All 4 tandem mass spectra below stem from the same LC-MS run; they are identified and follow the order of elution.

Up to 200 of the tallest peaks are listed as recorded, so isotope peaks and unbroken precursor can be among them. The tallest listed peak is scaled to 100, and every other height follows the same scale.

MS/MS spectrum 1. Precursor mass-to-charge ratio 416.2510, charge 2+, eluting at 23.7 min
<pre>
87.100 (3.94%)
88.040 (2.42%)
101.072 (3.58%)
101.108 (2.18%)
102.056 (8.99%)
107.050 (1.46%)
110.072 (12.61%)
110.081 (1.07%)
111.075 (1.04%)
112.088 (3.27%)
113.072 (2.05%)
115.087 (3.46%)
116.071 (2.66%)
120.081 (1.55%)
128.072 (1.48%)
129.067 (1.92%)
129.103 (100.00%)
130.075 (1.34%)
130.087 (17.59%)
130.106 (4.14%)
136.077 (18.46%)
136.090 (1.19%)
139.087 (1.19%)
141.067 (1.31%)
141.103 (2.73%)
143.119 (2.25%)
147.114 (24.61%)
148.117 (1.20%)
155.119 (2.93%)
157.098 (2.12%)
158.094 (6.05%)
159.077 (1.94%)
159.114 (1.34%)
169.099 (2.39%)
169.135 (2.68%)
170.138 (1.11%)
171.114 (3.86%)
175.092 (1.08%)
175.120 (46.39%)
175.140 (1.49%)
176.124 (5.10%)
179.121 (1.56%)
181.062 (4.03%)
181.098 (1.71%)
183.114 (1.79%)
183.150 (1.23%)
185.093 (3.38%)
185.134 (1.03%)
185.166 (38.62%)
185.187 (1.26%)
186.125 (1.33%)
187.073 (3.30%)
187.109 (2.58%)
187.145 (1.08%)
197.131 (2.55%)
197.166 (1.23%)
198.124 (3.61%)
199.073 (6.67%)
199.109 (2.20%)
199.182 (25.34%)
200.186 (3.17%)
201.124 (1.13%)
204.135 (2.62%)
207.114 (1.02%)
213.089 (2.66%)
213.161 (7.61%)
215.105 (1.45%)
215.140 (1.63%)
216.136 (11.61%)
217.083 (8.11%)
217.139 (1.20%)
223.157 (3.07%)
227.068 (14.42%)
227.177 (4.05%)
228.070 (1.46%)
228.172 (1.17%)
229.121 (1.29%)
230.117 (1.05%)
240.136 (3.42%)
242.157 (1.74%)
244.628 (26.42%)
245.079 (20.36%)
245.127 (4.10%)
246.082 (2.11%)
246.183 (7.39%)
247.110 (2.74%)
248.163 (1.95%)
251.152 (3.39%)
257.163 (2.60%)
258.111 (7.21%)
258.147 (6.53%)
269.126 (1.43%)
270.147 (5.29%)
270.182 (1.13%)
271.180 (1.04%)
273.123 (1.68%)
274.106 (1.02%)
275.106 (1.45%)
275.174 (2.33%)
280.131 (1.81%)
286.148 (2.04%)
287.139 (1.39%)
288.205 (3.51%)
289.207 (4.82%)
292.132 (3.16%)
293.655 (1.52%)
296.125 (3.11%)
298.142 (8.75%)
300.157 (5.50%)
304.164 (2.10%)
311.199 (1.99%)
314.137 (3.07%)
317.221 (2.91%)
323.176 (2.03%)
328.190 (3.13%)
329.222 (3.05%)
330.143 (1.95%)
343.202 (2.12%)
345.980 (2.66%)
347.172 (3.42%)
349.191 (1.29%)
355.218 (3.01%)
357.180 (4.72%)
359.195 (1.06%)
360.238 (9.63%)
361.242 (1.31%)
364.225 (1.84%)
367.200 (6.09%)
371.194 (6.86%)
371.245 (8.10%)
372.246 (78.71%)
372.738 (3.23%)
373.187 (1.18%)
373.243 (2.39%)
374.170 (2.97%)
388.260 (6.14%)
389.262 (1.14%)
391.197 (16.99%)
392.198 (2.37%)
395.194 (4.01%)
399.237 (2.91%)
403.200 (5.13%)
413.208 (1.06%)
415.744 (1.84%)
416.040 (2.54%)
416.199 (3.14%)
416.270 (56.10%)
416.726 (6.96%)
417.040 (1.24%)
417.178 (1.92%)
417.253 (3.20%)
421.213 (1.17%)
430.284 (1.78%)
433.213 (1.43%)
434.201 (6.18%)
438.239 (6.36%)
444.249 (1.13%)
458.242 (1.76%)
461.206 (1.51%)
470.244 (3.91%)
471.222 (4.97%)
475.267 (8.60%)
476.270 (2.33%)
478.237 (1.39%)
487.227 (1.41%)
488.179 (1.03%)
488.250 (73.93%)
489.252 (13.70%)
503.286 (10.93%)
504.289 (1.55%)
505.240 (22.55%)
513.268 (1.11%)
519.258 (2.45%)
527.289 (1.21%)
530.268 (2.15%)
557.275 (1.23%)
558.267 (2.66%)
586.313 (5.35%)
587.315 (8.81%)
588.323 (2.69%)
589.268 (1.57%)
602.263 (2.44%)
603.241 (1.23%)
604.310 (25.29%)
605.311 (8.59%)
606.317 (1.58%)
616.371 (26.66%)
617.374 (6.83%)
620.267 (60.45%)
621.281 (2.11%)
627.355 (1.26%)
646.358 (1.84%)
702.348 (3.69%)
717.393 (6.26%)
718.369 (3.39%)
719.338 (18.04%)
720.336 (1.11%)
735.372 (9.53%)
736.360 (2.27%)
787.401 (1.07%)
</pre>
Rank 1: SKIDAAVK
Confidence: 0.90
Monoisotopic mass: 830.4862 Da
Intensity explained: 20%
Cleavages seen: 7 of 7
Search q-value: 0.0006
Matched peaks: 147.114 (y(1) +K) | 246.183 (y(2) +V) | 317.221 (y(3) +A) | 388.260 (y(4) +A) | 503.286 (y(5) +D) | 616.371 (y(6) +I) | 372.738 (y(7)^2+ +K) | 216.136 (b(2) +SK) | 329.222 (b(3) +I) | 444.249 (b(4) +D) | 258.147 (b(5)^2+ +A) | 343.202 (b(7)^2+ +AV) | 129.103 (y(1)-18) | 130.087 (y(1)-17) | 228.172 (y(2)-18) | 364.225 (y(7)-17^2+) | 198.124 (b(2)-18) | 199.109 (b(2)-17) | 88.040 (imm. D) | 101.108 (imm. K) | 130.106 (y(1)-18 iso1) | 148.117 (y(1) iso1) | 217.139 (b(2) iso1) | 373.243 (y(7)^2+ iso1) | 389.262 (y(4) iso1) | 504.289 (y(5) iso1) | 617.374 (y(6) iso1)
Probable second peptide in the scan: IVDASGDR, 2+, precursor 416.71. Ions: 175.120 (y(1)) | 213.161 (b(2)) | 328.190 (b(3)) | 347.172 (y(3)) | 434.201 (y(4)) | 505.240 (y(5)) | 620.267 (y(6)) | 719.338 (y(7))

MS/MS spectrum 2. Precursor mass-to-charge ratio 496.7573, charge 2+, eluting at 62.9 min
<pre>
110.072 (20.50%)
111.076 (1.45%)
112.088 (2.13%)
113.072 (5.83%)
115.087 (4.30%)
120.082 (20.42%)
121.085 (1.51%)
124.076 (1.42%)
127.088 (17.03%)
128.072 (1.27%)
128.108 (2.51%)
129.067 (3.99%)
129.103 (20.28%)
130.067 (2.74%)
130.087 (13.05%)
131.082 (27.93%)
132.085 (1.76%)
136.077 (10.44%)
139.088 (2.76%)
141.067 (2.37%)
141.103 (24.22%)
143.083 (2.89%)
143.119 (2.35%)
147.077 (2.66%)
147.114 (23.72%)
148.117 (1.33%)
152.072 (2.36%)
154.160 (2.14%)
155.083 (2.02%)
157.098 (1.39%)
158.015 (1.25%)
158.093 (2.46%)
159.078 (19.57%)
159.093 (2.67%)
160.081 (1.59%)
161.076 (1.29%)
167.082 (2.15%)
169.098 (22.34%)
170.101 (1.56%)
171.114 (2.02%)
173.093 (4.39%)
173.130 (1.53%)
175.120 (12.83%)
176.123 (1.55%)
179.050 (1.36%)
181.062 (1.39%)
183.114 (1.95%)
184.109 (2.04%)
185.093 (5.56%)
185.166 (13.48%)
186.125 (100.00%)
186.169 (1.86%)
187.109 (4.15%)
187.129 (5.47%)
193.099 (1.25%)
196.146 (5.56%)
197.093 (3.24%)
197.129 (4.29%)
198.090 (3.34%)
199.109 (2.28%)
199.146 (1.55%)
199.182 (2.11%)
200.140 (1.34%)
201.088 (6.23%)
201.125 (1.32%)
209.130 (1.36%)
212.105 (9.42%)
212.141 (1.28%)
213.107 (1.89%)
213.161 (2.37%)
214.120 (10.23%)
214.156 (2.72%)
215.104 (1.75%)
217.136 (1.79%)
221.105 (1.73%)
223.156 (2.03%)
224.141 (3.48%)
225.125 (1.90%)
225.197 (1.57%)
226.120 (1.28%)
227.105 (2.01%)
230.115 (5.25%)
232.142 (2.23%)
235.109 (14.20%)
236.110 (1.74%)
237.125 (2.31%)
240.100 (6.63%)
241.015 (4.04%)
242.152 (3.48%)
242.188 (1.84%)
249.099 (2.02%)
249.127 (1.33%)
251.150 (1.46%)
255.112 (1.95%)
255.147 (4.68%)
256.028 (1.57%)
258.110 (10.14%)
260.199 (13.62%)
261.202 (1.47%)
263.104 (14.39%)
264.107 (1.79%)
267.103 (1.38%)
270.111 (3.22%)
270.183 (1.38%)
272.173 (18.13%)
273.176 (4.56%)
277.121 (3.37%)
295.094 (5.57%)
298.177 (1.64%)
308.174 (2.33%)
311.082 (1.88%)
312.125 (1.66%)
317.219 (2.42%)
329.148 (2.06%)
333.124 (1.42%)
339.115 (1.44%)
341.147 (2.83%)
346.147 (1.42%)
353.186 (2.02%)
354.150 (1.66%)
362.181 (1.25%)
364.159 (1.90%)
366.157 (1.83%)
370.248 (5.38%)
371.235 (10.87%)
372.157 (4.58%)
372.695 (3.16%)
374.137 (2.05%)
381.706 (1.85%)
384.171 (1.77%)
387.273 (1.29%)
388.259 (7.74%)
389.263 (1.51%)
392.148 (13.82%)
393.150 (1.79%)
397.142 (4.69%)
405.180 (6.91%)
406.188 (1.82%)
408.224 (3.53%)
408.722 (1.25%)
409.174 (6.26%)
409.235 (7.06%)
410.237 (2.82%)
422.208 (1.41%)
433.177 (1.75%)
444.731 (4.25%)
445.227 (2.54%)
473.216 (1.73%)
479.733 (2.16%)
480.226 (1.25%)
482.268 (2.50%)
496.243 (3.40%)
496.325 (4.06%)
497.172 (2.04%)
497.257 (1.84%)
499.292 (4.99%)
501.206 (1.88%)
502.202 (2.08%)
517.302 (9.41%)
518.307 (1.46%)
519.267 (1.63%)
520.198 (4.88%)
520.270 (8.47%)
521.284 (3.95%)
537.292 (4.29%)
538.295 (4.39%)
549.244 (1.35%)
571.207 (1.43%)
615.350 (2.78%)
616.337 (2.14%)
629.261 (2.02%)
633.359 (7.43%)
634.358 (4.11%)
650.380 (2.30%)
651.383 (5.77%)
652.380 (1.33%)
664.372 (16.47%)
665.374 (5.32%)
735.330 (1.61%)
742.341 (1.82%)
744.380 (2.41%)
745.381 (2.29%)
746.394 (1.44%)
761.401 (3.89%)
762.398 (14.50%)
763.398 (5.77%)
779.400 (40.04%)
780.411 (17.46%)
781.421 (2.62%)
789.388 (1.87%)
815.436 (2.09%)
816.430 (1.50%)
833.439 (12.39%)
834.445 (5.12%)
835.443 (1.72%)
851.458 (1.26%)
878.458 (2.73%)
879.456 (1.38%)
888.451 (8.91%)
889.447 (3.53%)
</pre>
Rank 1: NVDFEQLK
Confidence: 0.99
Monoisotopic mass: 991.4975 Da
Intensity explained: 33%
Cleavages seen: 6 of 7
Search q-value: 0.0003
Matched peaks: 147.114 (y(1) +K) | 260.199 (y(2) +L) | 388.259 (y(3) +Q) | 517.302 (y(4) +E) | 664.372 (y(5) +F) | 779.400 (y(6) +D) | 214.120 (b(2) +NV) | 329.148 (b(3) +D) | 129.103 (y(1)-18) | 130.087 (y(1)-17) | 242.188 (y(2)-18) | 370.248 (y(3)-18) | 371.235 (y(3)-17) | 499.292 (y(4)-18) | 197.093 (b(2)-17) | 312.125 (b(3)-17) | 186.125 (a(2)) | 374.137 (int. DFE-18) | 392.148 (int. DFE) | 405.180 (int. FEQ) | 120.082 (imm. F) | 121.085 (imm. F iso1) | 148.117 (y(1) iso1) | 187.129 (a(2) iso1) | 261.202 (y(2) iso1) | 389.263 (y(3) iso1) | 393.150 (int. DFE iso1) | 518.307 (y(4) iso1) | 665.374 (y(5) iso1)

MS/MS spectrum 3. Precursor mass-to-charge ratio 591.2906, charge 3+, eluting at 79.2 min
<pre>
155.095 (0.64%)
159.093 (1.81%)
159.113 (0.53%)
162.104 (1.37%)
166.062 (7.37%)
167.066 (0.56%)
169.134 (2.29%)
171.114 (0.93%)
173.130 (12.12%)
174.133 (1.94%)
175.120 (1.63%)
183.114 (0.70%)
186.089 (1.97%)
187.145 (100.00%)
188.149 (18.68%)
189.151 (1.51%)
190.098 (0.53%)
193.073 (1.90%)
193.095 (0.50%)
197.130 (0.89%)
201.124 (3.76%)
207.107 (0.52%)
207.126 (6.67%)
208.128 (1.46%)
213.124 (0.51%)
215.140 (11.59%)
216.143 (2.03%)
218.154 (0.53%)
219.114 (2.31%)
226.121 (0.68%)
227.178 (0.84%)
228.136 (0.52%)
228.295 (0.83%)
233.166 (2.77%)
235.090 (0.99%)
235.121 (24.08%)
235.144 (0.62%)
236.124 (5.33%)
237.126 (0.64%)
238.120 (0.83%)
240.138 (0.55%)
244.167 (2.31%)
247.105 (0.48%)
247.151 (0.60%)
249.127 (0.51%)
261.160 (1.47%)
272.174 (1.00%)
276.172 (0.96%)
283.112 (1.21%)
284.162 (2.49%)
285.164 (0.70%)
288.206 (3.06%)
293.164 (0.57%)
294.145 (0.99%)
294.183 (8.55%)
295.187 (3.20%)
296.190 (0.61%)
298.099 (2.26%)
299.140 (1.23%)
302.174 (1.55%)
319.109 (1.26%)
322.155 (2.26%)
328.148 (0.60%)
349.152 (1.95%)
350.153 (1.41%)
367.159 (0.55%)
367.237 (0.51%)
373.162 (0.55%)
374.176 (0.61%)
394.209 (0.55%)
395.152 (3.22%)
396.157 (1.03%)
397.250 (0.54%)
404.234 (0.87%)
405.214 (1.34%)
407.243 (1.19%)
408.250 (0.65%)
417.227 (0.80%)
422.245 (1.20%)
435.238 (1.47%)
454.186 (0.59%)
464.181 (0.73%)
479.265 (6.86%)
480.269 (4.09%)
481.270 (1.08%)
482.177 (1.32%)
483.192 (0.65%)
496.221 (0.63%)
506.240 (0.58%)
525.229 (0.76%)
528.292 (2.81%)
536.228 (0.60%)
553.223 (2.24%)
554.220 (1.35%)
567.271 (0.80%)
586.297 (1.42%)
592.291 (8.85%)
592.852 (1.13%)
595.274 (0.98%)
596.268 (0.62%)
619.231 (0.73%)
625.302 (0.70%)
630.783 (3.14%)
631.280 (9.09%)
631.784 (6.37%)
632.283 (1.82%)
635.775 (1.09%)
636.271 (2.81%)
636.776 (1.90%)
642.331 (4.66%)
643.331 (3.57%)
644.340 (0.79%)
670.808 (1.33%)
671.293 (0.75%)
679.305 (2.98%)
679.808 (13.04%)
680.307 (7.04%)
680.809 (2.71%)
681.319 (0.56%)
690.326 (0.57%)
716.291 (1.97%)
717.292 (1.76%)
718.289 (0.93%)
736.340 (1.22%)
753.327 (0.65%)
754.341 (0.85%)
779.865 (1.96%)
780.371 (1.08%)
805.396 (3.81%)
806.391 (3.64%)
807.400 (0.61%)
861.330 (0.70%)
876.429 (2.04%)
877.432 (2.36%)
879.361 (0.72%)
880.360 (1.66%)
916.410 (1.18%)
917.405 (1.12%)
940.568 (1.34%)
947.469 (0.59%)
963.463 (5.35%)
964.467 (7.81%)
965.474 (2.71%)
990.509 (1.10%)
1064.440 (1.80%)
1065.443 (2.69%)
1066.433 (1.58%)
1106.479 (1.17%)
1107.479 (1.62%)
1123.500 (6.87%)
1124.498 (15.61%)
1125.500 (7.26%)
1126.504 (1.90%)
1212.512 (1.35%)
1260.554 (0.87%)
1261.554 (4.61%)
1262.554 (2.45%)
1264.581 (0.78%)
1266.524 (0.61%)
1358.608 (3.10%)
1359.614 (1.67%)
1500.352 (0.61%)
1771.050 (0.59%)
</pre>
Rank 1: TLSLPHC[Carbamidomethyl]SAYYGQFK
Confidence: 0.99
Monoisotopic mass: 1770.8399 Da
Intensity explained: 58%
Cleavages seen: 12 of 14
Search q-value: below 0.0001
Matched peaks: 294.183 (y(2) +FK) | 422.245 (y(3) +Q) | 479.265 (y(4) +G) | 240.138 (y(4)^2+) | 642.331 (y(5) +Y) | 805.396 (y(6) +Y) | 876.429 (y(7) +A) | 963.463 (y(8) +S) | 1123.500 (y(9) +C[Carbamidomethyl]) | 1260.554 (y(10) +H) | 630.783 (y(10)^2+) | 679.305 (y(11)^2+ +P) | 215.140 (b(2) +TL) | 302.174 (b(3) +S) | 276.172 (y(2)-18) | 404.234 (y(3)-18) | 405.214 (y(3)-17) | 625.302 (y(5)-17) | 1106.479 (y(9)-17) | 197.130 (b(2)-18) | 284.162 (b(3)-18) | 397.250 (b(4)-18) | 187.145 (a(2)) | 173.130 (int. LS-28) | 183.114 (int. LS-18) | 186.089 (int. GQ) | 201.124 (int. LS) | 207.126 (int. PH-28) | 235.121 (int. PH) | 298.099 (int. HC[Carbamidomethyl]) | 319.109 (int. C[Carbamidomethyl]SA) | 349.152 (int. YGQ) | 395.152 (int. PHC[Carbamidomethyl]) | 435.238 (int. SLPH) | 482.177 (int. C[Carbamidomethyl]SAY) | 496.221 (int. YGQF) | 553.223 (int. PHC[Carbamidomethyl]SA) | 716.291 (int. PHC[Carbamidomethyl]SAY) | 174.133 (int. LS-28 iso1) | 188.149 (a(2) iso1) | 189.151 (a(2) iso2) | 208.128 (int. PH-28 iso1) | 216.143 (b(2) iso1) | 236.124 (int. PH iso1) | 237.126 (int. PH iso2) | 285.164 (b(3)-18 iso1) | 295.187 (y(2) iso1) | 296.190 (y(2) iso2) | 396.157 (int. PHC[Carbamidomethyl] iso1) | 480.269 (y(4) iso1) | 481.270 (y(4) iso2) | 643.331 (y(5) iso1) | 644.340 (y(5) iso2) | 717.292 (int. PHC[Carbamidomethyl]SAY iso1)

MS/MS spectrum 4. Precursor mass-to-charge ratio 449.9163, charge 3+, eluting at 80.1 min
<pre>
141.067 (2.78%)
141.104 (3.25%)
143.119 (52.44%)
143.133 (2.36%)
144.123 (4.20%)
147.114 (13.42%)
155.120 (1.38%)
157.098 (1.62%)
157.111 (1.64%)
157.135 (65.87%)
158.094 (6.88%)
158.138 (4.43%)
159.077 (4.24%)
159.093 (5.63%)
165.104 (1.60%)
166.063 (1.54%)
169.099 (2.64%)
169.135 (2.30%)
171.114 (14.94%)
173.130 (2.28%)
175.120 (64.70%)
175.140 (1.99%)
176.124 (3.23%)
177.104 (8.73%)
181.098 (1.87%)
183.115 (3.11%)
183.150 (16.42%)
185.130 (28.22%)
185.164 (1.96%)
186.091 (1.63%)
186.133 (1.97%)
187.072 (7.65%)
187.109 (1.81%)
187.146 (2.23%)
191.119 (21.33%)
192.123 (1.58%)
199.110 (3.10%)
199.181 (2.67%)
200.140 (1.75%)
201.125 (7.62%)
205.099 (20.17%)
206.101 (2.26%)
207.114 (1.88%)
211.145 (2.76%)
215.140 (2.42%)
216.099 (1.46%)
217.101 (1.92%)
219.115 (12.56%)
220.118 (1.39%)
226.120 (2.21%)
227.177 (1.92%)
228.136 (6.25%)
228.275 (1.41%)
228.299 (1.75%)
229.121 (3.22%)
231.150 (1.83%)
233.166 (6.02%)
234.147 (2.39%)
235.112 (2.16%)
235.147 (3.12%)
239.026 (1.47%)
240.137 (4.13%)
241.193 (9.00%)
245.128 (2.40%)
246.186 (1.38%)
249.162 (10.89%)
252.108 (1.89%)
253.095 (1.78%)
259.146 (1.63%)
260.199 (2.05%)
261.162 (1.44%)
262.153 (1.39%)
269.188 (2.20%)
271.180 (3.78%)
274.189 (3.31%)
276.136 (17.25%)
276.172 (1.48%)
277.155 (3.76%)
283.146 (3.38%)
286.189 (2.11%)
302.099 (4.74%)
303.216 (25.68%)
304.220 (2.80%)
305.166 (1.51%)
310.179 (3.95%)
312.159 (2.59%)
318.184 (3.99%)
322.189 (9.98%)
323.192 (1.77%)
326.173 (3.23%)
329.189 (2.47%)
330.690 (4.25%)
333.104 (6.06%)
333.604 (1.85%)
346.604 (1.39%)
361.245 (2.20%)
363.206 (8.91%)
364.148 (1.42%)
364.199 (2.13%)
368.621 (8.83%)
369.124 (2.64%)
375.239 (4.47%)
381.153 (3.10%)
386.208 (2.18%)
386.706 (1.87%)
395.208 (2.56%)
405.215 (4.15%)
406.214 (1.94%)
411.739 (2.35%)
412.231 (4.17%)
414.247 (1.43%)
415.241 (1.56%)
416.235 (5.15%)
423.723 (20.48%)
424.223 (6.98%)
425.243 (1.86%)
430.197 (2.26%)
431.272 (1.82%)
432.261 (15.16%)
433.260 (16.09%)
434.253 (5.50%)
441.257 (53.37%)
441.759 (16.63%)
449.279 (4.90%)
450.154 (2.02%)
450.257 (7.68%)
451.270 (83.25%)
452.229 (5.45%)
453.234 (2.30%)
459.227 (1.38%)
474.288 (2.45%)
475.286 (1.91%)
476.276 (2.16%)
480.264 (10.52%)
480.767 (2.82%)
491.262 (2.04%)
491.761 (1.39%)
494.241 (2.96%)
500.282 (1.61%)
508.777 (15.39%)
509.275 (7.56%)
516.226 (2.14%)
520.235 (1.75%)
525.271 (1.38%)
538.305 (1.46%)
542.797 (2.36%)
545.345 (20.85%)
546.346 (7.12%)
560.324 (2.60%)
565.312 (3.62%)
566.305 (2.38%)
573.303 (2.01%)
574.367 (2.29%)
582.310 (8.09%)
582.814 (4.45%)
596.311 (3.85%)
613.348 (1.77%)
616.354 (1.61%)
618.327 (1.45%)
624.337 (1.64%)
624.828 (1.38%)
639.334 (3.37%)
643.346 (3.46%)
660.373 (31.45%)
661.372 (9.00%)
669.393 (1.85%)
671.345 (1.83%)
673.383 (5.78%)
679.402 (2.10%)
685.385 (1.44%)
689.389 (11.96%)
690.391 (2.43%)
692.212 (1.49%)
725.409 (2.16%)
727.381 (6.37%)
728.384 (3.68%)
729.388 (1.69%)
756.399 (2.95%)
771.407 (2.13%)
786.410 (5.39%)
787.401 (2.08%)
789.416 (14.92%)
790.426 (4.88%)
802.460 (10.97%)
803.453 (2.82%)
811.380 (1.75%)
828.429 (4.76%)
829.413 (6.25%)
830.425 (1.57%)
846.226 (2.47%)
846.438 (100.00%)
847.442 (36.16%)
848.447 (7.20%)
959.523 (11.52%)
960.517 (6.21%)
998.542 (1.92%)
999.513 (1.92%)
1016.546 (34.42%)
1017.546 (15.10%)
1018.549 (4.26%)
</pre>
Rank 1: LAFGLGEDIEKR
Confidence: 0.99
Monoisotopic mass: 1346.7194 Da
Intensity explained: 58%
Cleavages seen: 10 of 11
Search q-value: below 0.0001
Matched peaks: 175.120 (y(1) +R) | 303.216 (y(2) +K) | 432.261 (y(3) +E) | 545.345 (y(4) +I) | 660.373 (y(5) +D) | 330.690 (y(5)^2+) | 789.416 (y(6) +E) | 395.208 (y(6)^2+) | 846.438 (y(7) +G) | 423.723 (y(7)^2+) | 959.523 (y(8) +L) | 480.264 (y(8)^2+) | 1016.546 (y(9) +G) | 508.777 (y(9)^2+) | 582.310 (y(10)^2+ +F) | 185.130 (b(2) +LA) | 157.111 (y(1)-18) | 158.094 (y(1)-17) | 286.189 (y(2)-17) | 414.247 (y(3)-18) | 643.346 (y(5)-17) | 771.407 (y(6)-18) | 386.208 (y(6)-18^2+) | 828.429 (y(7)-18) | 829.413 (y(7)-17) | 998.542 (y(9)-18) | 999.513 (y(9)-17) | 573.303 (y(10)-18^2+) | 157.135 (a(2)) | 143.119 (int. GL-28) | 159.077 (int. GE-28) | 171.114 (int. GL) | 177.104 (int. FG-28) | 187.072 (int. GE) | 191.119 (int. AF-28) | 201.125 (int. DI-28) | 205.099 (int. FG) | 219.115 (int. AF) | 228.136 (int. GLG) | 229.121 (int. DI) | 276.136 (int. AFG) | 302.099 (int. GED) | 318.184 (int. FGL) | 144.123 (int. GL-28 iso1) | 158.138 (a(2) iso1) | 176.124 (y(1) iso1) | 186.133 (b(2) iso1) | 192.123 (int. AF-28 iso1) | 206.101 (int. FG iso1) | 220.118 (int. AF iso1) | 304.220 (y(2) iso1) | 424.223 (y(7)^2+ iso1) | 480.767 (y(8)^2+ iso1) | 509.275 (y(9)^2+ iso1) | 546.346 (y(4) iso1) | 582.814 (y(10)^2+ iso1) | 661.372 (y(5) iso1) | 790.426 (y(6) iso1) | 847.442 (y(7) iso1) | 848.447 (y(7) iso2) | 1017.546 (y(9) iso1) | 1018.549 (y(9) iso2)

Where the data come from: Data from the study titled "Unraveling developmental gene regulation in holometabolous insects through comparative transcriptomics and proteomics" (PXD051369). Biological source: Bombyx mori. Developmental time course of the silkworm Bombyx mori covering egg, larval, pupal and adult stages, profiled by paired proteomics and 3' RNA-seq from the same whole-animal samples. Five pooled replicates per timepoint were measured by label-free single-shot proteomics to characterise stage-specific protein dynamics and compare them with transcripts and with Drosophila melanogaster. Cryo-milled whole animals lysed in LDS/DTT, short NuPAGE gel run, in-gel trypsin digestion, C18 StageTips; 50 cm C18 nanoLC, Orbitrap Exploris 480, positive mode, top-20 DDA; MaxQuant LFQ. Experimental condition: material: whole animal; time: egg, freshly laid (white); stage: egg. Protease: trypsin. Instrument: Orbitrap Exploris 480, HCD.